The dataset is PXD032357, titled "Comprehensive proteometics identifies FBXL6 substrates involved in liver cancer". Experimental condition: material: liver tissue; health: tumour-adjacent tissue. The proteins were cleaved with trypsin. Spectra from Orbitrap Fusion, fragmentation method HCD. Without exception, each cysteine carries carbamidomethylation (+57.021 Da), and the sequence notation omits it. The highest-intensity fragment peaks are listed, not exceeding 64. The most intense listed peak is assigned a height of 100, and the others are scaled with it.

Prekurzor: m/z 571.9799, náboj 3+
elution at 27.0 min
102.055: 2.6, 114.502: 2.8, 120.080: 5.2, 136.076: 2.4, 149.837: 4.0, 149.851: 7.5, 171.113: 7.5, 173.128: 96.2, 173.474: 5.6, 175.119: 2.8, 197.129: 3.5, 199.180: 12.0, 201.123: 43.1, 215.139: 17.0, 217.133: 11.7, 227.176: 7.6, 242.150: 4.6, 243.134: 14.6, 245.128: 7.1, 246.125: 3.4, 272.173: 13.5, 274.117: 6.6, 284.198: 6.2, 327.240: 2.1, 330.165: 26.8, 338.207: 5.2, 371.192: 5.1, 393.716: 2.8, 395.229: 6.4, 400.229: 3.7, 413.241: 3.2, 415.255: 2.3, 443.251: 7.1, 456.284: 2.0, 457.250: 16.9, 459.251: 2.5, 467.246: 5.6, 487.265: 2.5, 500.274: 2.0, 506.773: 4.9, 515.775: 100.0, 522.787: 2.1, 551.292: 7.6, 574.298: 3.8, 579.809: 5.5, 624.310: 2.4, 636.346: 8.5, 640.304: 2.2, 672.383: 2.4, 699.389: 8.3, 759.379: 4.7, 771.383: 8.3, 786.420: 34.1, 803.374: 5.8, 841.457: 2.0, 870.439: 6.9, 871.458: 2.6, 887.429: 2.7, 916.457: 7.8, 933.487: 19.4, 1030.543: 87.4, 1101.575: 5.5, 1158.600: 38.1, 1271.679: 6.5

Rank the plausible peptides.
1) SLEIIGAPFSK[+114.0429]GQPR (near certain)

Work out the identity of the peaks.
| m/z | ion |
|---|---|
| 515.775 | y8²⁺ |
| 173.128 | a2 |
| 1030.543 | y8 |
| 201.123 | b2 |
| 1158.600 | y10 |
| 786.420 | y6 |
| 330.165 | b3 |
| 933.487 | y7 |
| 215.139 | int. LE-CO |
| 457.250 | y4 |
| 243.134 | int. LE |
| 272.173 | y2 |
| 199.180 | int. II-CO |
| 217.133 | int. PF-CO |
| 636.346 | y11²⁺ |
| 699.389 | y5 |
| 916.457 | y7-NH3 |
| 227.176 | int. II |
| 551.292 | y9²⁺ |
| 171.113 | int. IG |
| 443.251 | b4 |
| 245.128 | int. PF |
| 1271.679 | y11 |
| 284.198 | int. IIG |
| 467.246 | y7²⁺ |
| 579.809 | y10²⁺ |
| 1101.575 | y9 |
| 120.080 | imm(F) |
| 506.773 | y8-H2O²⁺ |
| 759.379 | int. PFSK[+114.0429]GQ |
| 242.150 | int. IGA |
| 574.298 | int. PFSK[+114.0429] |
| 400.229 | y3 |
| 413.241 | int. EIIG |
| 393.716 | y6²⁺ |
| 175.119 | y1 |
| 102.055 | imm(E) |
| 415.255 | a4 |

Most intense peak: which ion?
That's y8²⁺ at m/z 515.775, in other words the last 8 residues (PFSKGQPR), charge 2+.

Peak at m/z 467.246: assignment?
The peak at m/z 467.246 is assigned to y7²⁺, which represents the last 7 residues (FSKGQPR), charge 2+.

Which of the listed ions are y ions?
y1, y2, y3, y4, y5, y6, y7, y8, y9, y10 and y11.